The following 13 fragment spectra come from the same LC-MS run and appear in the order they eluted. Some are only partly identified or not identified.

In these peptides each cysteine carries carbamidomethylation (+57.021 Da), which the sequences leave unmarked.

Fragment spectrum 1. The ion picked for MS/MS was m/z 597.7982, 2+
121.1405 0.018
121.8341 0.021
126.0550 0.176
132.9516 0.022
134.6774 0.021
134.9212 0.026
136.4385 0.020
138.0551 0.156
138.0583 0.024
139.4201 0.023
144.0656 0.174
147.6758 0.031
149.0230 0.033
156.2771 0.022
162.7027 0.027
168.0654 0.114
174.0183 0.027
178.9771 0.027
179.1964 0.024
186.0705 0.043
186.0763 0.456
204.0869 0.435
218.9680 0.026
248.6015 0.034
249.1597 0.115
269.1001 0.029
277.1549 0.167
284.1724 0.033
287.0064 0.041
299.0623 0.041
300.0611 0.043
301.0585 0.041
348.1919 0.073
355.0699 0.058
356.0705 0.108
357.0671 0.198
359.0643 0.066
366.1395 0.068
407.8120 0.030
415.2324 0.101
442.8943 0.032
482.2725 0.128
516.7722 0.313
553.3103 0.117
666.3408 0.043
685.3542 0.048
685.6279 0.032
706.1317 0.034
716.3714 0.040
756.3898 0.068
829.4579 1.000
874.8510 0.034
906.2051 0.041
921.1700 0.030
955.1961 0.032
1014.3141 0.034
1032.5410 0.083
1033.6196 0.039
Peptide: LYAPT(+365.13)HK
Confidence in the match: fairly confident
Annotation:
- HexNAc fragment, 138.0551
- HexNAc fragment, 144.0656
- HexNAc-2H2O, 168.0654
- HexNAc-H2O, 186.0763
- HexNAc, 204.0869
- a2, 249.1597
- b2, 277.1549
- y2, 284.1724
- b3, 348.1919
- HexHexNAc, 366.1395
- Y0^2, 415.2324
- y4, 482.2725
- Y1^2, 516.7722
- y5, 553.3103
- y6, 716.3714
- Y0, 829.4579
- Y1, 1032.5410

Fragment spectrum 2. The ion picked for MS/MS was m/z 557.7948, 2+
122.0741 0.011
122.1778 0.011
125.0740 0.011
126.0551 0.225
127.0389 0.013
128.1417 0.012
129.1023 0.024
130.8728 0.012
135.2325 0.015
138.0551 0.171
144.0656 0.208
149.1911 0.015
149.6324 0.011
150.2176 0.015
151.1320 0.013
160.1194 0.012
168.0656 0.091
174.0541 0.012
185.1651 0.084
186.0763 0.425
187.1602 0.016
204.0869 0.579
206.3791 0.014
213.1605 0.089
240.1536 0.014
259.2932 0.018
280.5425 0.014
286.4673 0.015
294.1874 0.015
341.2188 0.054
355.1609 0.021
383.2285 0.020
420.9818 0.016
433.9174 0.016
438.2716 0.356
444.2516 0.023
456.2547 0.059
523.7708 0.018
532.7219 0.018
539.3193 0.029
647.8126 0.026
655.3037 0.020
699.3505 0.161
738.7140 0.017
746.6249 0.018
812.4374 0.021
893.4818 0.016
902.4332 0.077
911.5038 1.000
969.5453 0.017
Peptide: VLCT(+203.08)PPPK
Confidence in the match: fairly confident
Annotation:
- y1-H2O, 129.1023
- HexNAc fragment, 138.0551
- HexNAc fragment, 144.0656
- HexNAc-2H2O, 168.0656
- a2, 185.1651
- HexNAc-H2O, 186.0763
- HexNAc, 204.0869
- b2, 213.1605
- y3, 341.2188
- y4, 438.2716
- Y0^2, 456.2547
- y5, 539.3193
- y6, 699.3505
- y7, 812.4374
- Y0, 911.5038

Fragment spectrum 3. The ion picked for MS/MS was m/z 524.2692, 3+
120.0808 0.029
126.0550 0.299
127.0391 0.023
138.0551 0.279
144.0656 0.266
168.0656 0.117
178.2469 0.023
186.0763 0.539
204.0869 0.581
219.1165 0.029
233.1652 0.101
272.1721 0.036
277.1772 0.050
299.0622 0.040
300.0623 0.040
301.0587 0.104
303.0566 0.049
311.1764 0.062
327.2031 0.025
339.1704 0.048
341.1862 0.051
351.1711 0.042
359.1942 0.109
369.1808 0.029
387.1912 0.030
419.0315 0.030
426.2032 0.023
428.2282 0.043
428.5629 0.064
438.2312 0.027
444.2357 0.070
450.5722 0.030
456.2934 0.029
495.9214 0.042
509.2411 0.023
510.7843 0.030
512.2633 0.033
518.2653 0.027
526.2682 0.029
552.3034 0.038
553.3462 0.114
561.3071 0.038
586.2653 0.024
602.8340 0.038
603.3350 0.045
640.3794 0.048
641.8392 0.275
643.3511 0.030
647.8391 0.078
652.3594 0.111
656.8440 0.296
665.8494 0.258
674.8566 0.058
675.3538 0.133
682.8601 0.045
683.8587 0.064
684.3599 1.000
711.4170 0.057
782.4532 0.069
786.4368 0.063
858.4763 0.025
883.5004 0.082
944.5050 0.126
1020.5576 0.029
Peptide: M(+15.99)VTHTAASPALPR, carrying O-linked sugar of composition HexNAc1 (+203.079 Da) at an undetermined site
Confidence in the match: fairly confident
Annotation:
- HexNAc fragment, 138.0551
- HexNAc fragment, 144.0656
- HexNAc-2H2O, 168.0656
- HexNAc-H2O, 186.0763
- HexNAc, 204.0869
- a2, 219.1165
- y2, 272.1721
- y5^2, 277.1772
- y4, 456.2934
- y10^2, 510.7843
- y11-H2O^2, 552.3034
- y5, 553.3462
- y11^2, 561.3071
- b5, 586.2653
- y6, 640.3794
- Y0^2, 684.3599
- y7, 711.4170
- y8, 782.4532
- y9, 883.5004
- y10, 1020.5576

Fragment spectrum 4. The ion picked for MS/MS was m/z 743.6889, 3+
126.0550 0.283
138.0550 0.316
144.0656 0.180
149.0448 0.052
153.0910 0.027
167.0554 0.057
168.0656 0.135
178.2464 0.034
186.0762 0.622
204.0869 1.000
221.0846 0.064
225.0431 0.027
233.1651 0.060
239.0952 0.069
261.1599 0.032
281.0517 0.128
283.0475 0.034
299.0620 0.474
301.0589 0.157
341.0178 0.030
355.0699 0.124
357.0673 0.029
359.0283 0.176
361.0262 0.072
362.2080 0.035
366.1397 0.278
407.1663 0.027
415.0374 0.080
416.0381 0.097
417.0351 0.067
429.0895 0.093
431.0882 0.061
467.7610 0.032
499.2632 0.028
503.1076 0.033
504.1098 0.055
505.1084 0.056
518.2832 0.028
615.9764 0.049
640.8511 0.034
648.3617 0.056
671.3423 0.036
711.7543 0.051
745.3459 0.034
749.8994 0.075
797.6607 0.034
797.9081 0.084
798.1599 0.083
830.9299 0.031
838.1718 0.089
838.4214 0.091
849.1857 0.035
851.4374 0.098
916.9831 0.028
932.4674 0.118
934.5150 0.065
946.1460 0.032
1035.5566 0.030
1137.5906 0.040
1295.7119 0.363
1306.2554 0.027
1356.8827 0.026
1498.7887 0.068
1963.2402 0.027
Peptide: IFTPAAPVHTNK with O-linked sugar of composition HexNAc3Hex2 (+933.344 Da); the site is not settled
Confidence in the match: fairly confident
Annotation:
- HexNAc fragment, 138.0550
- HexNAc fragment, 144.0656
- HexNAc-2H2O, 168.0656
- HexNAc-H2O, 186.0762
- HexNAc, 204.0869
- a2, 233.1651
- b2, 261.1599
- b3, 362.2080
- HexHexNAc, 366.1397
- b9^2, 467.7610
- y4, 499.2632
- b10^2, 518.2832
- Y0^2, 648.3617
- Y1^2, 749.8994
- b9, 934.5150
- b10, 1035.5566
- Y0, 1295.7119
- Y1, 1498.7887

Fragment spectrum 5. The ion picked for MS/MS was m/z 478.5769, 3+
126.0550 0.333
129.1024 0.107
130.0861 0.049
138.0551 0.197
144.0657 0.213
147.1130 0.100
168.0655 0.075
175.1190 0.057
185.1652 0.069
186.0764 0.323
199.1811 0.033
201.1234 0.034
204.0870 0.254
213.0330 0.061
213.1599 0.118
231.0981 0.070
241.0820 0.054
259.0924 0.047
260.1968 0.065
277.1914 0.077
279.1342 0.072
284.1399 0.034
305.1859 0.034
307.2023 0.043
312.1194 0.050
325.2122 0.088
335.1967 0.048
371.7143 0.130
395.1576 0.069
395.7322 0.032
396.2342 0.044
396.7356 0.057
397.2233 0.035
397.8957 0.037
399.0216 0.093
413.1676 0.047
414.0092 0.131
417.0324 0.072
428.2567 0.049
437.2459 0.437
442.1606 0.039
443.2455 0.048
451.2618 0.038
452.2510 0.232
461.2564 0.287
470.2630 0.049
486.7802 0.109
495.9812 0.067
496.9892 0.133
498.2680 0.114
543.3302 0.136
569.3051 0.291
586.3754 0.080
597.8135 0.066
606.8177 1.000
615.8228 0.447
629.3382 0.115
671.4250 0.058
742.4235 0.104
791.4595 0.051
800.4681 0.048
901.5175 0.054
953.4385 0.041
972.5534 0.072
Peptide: EEAT(+203.08)EKPWLK
Confidence in the match: fairly confident
Annotation:
- y1-H2O, 129.1024
- y1-NH3, 130.0861
- HexNAc fragment, 138.0551
- HexNAc fragment, 144.0657
- y1, 147.1130
- HexNAc-2H2O, 168.0655
- HexNAc-H2O, 186.0764
- HexNAc, 204.0870
- a2, 231.0981
- b2-H2O, 241.0820
- b2, 259.0924
- y2, 260.1968
- b3-H2O, 312.1194
- internal PWL, 397.2233
- b4-H2O, 413.1676
- y7^2, 451.2618
- y8^2, 486.7802
- y4, 543.3302
- Y0^2, 615.8228
- y5, 671.4250
- y6, 800.4681
- y7, 901.5175
- b8-H2O, 953.4385
- y8, 972.5534

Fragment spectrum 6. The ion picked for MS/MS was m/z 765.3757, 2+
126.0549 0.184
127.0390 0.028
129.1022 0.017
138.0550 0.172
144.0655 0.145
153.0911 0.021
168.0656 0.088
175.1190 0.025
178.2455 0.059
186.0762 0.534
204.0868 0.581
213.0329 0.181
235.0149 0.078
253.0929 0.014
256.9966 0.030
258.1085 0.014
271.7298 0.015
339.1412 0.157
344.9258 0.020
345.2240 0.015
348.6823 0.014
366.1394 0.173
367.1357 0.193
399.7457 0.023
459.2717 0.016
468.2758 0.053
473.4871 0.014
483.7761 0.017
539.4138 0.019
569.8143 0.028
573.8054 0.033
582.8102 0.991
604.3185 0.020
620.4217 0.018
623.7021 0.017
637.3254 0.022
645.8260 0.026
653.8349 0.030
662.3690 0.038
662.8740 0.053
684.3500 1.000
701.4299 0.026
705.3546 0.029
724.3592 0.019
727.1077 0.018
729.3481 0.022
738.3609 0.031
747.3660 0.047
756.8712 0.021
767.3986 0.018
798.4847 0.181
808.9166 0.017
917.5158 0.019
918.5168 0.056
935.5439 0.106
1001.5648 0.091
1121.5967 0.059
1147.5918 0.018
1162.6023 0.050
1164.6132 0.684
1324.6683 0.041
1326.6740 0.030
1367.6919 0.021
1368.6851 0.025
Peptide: GGDHPS(+365.13)VAVGIR
Confidence in the match: fairly confident
Annotation:
- HexNAc fragment, 138.0550
- HexNAc fragment, 144.0655
- HexNAc-2H2O, 168.0656
- y1, 175.1190
- HexNAc-H2O, 186.0762
- HexNAc, 204.0868
- internal DH, 253.0929
- a4, 339.1412
- y3, 345.2240
- HexHexNAc, 366.1394
- b4, 367.1357
- y8^2, 399.7457
- y9-H2O^2, 459.2717
- y9^2, 468.2758
- Y0^2, 582.8102
- Y1^2, 684.3500
- y7, 701.4299
- y8, 798.4847
- y9-NH3, 918.5168
- y9, 935.5439
- Y0, 1164.6132
- Y1, 1367.6919
- Y1 iso1, 1368.6851

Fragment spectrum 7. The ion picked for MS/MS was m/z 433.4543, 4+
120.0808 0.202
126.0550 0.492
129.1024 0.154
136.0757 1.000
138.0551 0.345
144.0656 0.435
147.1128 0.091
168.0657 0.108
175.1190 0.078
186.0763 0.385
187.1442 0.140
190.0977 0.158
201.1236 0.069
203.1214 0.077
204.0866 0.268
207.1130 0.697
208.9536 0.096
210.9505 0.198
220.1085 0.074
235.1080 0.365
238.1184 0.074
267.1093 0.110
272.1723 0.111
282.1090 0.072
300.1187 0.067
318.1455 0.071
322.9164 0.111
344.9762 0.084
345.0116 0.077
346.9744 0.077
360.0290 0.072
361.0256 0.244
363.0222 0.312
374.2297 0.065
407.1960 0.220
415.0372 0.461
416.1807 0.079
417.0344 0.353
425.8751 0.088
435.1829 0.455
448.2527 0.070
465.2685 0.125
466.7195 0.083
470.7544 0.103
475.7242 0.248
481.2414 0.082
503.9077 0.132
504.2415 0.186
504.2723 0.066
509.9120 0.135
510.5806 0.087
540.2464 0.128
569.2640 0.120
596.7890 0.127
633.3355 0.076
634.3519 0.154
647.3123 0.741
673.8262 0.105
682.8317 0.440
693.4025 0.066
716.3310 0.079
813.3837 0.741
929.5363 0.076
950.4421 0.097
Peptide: YAT(+203.08)LEHPFHCPR
Confidence in the match: fairly confident
Annotation:
- immonium F, 120.0808
- immonium Y, 136.0757
- HexNAc fragment, 138.0551
- HexNAc fragment, 144.0656
- HexNAc-2H2O, 168.0657
- y1, 175.1190
- HexNAc-H2O, 186.0763
- HexNAc, 204.0866
- a2, 207.1130
- b2, 235.1080
- internal EH, 267.1093
- y2, 272.1723
- b3-H2O, 318.1455
- y6^2, 407.1960
- y7^2, 475.7242
- internal TLEH, 481.2414
- Y0^3, 509.9120
- y8^2, 540.2464
- y4, 569.2640
- y9^2, 596.7890
- y10^2, 647.3123
- y11-H2O^2, 673.8262
- y11^2, 682.8317
- y5, 716.3310
- y6, 813.3837
- y7, 950.4421

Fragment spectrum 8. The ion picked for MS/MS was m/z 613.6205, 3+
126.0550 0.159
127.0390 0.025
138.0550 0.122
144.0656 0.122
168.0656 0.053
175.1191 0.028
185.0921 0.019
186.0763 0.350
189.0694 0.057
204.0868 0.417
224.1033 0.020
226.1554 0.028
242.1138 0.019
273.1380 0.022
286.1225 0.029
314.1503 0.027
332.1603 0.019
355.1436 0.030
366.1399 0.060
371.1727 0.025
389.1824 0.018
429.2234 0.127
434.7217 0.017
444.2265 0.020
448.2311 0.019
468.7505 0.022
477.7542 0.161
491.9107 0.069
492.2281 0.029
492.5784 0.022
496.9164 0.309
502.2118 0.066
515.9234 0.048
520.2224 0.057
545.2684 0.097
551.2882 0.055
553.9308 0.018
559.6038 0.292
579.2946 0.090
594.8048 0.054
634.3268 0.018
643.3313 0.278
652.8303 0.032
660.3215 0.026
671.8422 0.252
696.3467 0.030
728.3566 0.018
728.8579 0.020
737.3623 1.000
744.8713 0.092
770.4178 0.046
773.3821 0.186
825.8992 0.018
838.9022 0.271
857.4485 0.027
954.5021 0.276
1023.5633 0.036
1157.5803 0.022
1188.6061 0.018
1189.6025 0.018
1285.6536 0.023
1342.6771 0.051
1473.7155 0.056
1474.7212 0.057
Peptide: MGPSFPSPKPGSER with O-linked sugar of composition HexNAc1Hex1 (+365.132 Da); the site is not settled
Confidence in the match: fairly confident
Annotation:
- HexNAc fragment, 138.0550
- HexNAc fragment, 144.0656
- HexNAc-2H2O, 168.0656
- y1, 175.1191
- internal PS, 185.0921
- HexNAc-H2O, 186.0763
- b2, 189.0694
- HexNAc, 204.0868
- internal GPS-H2O, 224.1033
- internal PK, 226.1554
- internal GPS, 242.1138
- y5^2, 273.1380
- b3, 286.1225
- internal PSF-H2O, 314.1503
- internal PSF, 332.1603
- b4-H2O, 355.1436
- HexHexNAc, 366.1399
- internal GPSF, 389.1824
- y8^2, 429.2234
- y13^3, 448.2311
- y9-H2O^2, 468.7505
- y9^2, 477.7542
- Y0^3, 491.9107
- a5, 492.2281
- b5-H2O, 502.2118
- b5, 520.2224
- y5, 545.2684
- y10^2, 551.2882
- Y1^3, 559.6038
- y11^2, 594.8048
- y12-H2O^2, 634.3268
- y12^2, 643.3313
- y13^2, 671.8422
- Y0^2, 737.3623
- y7, 770.4178
- Y1^2, 838.9022
- y8, 857.4485
- y9, 954.5021
- y11, 1188.6061
- y11 iso1, 1189.6025
- y12, 1285.6536
- y13, 1342.6771
- Y0, 1473.7155
- Y0 iso1, 1474.7212

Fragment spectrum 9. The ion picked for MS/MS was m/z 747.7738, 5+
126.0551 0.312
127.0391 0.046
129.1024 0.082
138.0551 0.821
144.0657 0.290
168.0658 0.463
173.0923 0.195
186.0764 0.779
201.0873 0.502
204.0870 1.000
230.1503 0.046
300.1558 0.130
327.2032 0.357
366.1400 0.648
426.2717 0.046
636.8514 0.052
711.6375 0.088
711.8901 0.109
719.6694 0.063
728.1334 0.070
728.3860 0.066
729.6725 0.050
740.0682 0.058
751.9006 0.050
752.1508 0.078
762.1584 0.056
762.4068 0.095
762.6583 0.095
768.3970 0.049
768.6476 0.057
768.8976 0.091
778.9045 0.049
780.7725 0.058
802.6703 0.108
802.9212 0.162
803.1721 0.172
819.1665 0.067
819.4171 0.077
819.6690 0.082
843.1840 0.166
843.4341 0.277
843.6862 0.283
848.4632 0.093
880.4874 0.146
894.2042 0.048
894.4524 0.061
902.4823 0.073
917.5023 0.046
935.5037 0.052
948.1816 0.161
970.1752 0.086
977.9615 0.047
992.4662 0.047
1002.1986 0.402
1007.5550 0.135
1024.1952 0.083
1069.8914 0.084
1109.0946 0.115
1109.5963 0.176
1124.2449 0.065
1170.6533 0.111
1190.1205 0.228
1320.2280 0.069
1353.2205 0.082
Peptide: no reliable match

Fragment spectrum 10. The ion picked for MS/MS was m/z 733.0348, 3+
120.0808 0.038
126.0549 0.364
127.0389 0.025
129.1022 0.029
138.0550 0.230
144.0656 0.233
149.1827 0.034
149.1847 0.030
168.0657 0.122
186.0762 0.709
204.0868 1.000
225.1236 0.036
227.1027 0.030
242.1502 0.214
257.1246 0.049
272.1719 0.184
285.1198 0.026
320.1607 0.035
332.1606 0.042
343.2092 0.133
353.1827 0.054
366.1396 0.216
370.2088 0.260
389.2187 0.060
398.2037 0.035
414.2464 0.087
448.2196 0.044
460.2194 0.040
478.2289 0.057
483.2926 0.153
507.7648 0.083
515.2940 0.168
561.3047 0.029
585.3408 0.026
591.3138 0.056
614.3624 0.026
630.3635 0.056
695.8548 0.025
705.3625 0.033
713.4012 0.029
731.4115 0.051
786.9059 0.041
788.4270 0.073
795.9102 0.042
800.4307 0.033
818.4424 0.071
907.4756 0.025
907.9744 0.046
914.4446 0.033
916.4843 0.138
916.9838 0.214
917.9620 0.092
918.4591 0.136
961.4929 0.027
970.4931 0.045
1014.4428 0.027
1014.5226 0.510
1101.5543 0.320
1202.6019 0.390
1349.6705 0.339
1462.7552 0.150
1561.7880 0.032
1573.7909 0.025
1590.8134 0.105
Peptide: IQQLFTSPESSVTAAPR with O-linked sugar of composition HexNAc1Hex1 (+365.132 Da) (unlocalised)
Confidence in the match: fairly confident
Annotation:
- immonium F, 120.0808
- HexNAc fragment, 138.0550
- HexNAc fragment, 144.0656
- HexNAc-2H2O, 168.0657
- HexNAc-H2O, 186.0762
- HexNAc, 204.0868
- b2-NH3, 225.1236
- internal PE, 227.1027
- b2, 242.1502
- internal QQ, 257.1246
- y2, 272.1719
- y3, 343.2092
- b3-NH3, 353.1827
- HexHexNAc, 366.1396
- b3, 370.2088
- internal QLF, 389.2187
- y4, 414.2464
- b4, 483.2926
- y10^2, 507.7648
- y5, 515.2940
- y6, 614.3624
- b5, 630.3635
- b6-H2O, 713.4012
- b6, 731.4115
- y15-H2O^2, 786.9059
- y8, 788.4270
- y15^2, 795.9102
- b7-H2O, 800.4307
- b7, 818.4424
- Y0^2, 916.4843
- Y0^2 iso1, 916.9838
- y10, 1014.5226
- y11, 1101.5543
- y12, 1202.6019
- y13, 1349.6705
- y14, 1462.7552
- y15-NH3, 1573.7909
- y15, 1590.8134

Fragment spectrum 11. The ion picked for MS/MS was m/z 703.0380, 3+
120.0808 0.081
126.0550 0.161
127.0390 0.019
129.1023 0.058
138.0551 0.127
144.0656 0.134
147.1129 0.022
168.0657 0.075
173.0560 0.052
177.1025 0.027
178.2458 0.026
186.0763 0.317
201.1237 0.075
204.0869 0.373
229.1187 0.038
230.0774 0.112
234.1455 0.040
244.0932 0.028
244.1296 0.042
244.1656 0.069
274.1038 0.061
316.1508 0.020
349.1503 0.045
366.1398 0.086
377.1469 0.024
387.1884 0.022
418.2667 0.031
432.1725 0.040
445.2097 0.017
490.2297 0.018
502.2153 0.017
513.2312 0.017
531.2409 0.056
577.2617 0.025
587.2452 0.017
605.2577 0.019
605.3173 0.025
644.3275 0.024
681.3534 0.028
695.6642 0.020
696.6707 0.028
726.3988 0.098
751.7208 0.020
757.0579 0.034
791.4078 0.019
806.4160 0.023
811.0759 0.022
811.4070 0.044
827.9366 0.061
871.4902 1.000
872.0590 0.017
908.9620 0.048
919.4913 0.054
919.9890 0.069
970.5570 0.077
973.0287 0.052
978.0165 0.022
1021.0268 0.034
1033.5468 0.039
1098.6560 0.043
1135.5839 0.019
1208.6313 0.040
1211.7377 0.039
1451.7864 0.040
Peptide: STDQVIKPVNLEALSK with O-linked sugar of composition HexNAc1Hex1 (+365.132 Da) (unlocalised)
Confidence in the match: fairly confident
Annotation:
- y1-H2O, 129.1023
- HexNAc fragment, 138.0551
- HexNAc fragment, 144.0656
- y1, 147.1129
- HexNAc-2H2O, 168.0657
- HexNAc-H2O, 186.0763
- y4-NH3^2, 201.1237
- HexNAc, 204.0869
- y2, 234.1455
- internal DQ, 244.0932
- HexHexNAc, 366.1398
- y4, 418.2667
- b4, 432.1725
- b5-H2O, 513.2312
- b5, 531.2409
- b6, 644.3275
- Y0^2, 871.4902
- y9, 970.5570
- Y1^2, 973.0287
- y10, 1098.6560
- y11, 1211.7377

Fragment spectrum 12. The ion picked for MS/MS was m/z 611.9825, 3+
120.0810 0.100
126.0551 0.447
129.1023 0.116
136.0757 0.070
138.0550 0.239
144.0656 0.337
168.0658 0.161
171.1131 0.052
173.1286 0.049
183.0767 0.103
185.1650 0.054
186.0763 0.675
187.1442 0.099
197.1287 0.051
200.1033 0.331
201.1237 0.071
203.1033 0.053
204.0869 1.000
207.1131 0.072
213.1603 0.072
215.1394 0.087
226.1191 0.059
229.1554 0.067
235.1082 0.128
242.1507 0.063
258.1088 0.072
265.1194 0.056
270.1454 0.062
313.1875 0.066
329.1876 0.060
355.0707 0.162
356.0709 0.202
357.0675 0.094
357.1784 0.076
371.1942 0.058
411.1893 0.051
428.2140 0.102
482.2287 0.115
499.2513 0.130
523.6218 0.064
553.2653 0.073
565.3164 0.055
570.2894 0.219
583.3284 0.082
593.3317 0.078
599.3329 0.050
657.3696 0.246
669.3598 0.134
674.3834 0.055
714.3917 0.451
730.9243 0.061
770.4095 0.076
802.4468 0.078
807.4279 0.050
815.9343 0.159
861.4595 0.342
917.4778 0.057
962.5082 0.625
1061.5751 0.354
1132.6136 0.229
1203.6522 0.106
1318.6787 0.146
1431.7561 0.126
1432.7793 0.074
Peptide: AQLDAAVTFGPSQVAR, carrying O-linked sugar of composition HexNAc1 (+203.079 Da) at an undetermined site
Confidence in the match: fairly confident
Annotation:
- immonium F, 120.0810
- HexNAc fragment, 138.0550
- HexNAc fragment, 144.0656
- HexNAc-2H2O, 168.0658
- internal AV, 171.1131
- internal VT-CO, 173.1286
- b2-NH3, 183.0767
- HexNAc-H2O, 186.0763
- b2, 200.1033
- internal VT, 201.1237
- HexNAc, 204.0869
- internal QL, 242.1507
- internal DAA, 258.1088
- b3, 313.1875
- y6^2, 329.1876
- internal QLD, 357.1784
- internal LDAA, 371.1942
- b4-NH3, 411.1893
- b4, 428.2140
- b5-NH3, 482.2287
- b5, 499.2513
- b6-NH3, 553.2653
- b6, 570.2894
- y6, 657.3696
- b7, 669.3598
- y7, 714.3917
- b8, 770.4095
- Y0^2, 815.9343
- y8, 861.4595
- b9, 917.4778
- y9, 962.5082
- y10, 1061.5751
- y11, 1132.6136
- y12, 1203.6522
- y13, 1318.6787
- y14, 1431.7561

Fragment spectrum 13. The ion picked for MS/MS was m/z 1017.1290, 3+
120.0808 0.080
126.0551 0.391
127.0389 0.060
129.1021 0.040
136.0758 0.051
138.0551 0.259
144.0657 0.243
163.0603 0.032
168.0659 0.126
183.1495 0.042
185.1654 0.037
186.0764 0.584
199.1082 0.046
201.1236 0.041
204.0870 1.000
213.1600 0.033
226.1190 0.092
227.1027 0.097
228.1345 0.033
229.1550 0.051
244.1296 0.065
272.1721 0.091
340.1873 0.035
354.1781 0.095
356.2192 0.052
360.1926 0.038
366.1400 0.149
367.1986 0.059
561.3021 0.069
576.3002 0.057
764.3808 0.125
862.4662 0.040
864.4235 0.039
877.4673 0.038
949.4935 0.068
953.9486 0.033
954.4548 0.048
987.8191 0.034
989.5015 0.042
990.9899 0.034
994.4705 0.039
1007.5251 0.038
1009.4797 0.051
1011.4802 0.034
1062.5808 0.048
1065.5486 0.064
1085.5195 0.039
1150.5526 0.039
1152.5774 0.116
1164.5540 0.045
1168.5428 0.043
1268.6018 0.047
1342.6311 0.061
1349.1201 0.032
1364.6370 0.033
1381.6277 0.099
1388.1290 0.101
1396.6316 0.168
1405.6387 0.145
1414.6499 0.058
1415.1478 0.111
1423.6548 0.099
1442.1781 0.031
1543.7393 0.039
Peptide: unidentified

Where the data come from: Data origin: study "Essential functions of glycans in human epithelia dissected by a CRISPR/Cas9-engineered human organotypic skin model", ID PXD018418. The sample originates from Homo sapiens. Human N/TERT-1 keratinocytes, used to build CRISPR/Cas9-engineered organotypic skin tissues, were profiled for O-GalNAc glycoproteome. Digests were desialylated, enriched by Jacalin lectin weak affinity chromatography and fractionated at high pH before ETD/HCD analysis. The sample: run type: fraction series; strain: N/TERT-1 keratinocytes; material: cells; medium: Keratinocyte Serum-free Medium; extract: Jacalin LWAC O-GalNAc glycopeptide enrichment after neuraminidase; fraction: high pH fraction 3. Digested with trypsin. Instrument = Orbitrap Fusion Lumos.